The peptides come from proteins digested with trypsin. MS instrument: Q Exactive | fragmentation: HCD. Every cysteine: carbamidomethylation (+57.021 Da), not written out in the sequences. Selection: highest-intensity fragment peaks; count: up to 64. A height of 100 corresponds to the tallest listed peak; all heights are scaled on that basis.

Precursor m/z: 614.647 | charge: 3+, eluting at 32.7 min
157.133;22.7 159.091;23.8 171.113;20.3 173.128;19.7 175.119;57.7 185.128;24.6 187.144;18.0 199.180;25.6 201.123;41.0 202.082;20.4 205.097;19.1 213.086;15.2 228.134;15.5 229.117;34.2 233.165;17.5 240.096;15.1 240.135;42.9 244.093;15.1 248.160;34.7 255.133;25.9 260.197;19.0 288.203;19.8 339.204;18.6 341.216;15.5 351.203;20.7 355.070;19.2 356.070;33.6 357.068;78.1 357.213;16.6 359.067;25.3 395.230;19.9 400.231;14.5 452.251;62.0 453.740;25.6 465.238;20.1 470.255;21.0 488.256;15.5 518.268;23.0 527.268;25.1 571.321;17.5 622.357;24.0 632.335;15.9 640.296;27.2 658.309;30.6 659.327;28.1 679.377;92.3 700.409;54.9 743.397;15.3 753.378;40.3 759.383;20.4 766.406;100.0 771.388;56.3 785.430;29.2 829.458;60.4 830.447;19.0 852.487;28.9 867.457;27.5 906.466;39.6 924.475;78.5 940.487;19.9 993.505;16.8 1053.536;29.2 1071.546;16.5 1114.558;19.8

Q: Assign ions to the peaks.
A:
- 248.160: y2 +TK
- 395.230: y3 +F
- 452.251: y4 +G
- 622.357: y6 +GI
- 679.377: y7 +G
- 766.406: y8 +S
- 867.457: y9 +T
- 924.475: y10 +G
- 1071.546: y11 +F
- 357.213: b3 +EKV
- 658.309: b6 +EDG
- 771.388: b7 +I
- 906.466: y10-18
- 453.740: y10-18^2
- 1053.536: y11-18
- 527.268: y11-18^2
- 240.135: b2-18
- 339.204: b3-18
- 640.296: b6-18
- 753.378: b7-18
- 743.397: a7
- 171.113: int GI
- 201.123: int VE-28
- 202.082: int SGG
- 205.097: int FG
- 228.134: int GGI
- 229.117: int VE

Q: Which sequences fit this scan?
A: EKVEDGIFGTSGGIGFTK
Certainty: 0.99
Other candidates: none close

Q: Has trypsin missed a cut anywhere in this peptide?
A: n = 1; after K2.

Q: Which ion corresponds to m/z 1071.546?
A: The peak at m/z 1071.546 is the ion y11, which here means the last 11 residues (FGTSGGIGFTK), charge 1+.

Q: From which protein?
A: Photosystem II 22 kDa protein, chloroplastic (PSBS, Q9SMB4, Nicotiana tabacum), residues 78 to 95 (not unique: other genes encoding it, 4).